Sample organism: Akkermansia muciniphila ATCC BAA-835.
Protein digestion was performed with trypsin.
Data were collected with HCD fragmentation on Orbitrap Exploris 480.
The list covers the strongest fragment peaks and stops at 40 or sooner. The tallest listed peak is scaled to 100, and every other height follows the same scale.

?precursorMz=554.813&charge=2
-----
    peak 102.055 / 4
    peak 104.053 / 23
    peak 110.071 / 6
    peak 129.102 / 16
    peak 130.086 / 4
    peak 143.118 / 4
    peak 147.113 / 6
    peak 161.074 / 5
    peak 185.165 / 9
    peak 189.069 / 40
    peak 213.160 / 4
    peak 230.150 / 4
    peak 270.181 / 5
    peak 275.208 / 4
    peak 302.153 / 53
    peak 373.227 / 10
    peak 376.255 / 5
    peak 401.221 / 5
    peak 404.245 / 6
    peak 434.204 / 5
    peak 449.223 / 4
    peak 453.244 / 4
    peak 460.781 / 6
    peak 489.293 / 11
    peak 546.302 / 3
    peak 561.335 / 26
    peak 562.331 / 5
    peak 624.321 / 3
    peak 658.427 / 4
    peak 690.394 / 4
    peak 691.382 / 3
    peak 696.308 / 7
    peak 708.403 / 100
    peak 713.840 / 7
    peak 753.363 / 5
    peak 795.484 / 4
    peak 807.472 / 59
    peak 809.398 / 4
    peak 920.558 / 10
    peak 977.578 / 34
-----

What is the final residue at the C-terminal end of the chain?
Lysine, written K.

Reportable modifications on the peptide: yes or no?
None to report.

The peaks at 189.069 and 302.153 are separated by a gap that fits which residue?
The peaks are 113.084 apart, matching leucine or isoleucine (L/I) with residue mass 113.084.

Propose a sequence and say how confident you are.
MGLVFANTKK, very high

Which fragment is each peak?
104.053 -> M immonium | 129.102 -> y1-18 | 130.086 -> y1-17 | 147.113 -> y1 | 161.074 -> a2 | 185.165 -> int LV-28 | 189.069 -> b2 | 213.160 -> int LV | 230.150 -> int TK | 270.181 -> int GLV | 275.208 -> y2 | 302.153 -> b3 | 373.227 -> a4 | 376.255 -> y3 | 401.221 -> b4 | 434.204 -> int FANT | 460.781 -> y8^2 | 489.293 -> y9^2 | 546.302 -> prec-17^2 | 561.335 -> y5 | 690.394 -> y6-18 | 691.382 -> y6-17 | 708.403 -> y6 | 807.472 -> y7 | 920.558 -> y8 | 977.578 -> y9

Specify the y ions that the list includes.
y1, y2, y3, y5, y6, y7, y8 and y9.

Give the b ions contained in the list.
b2, b3 and b4.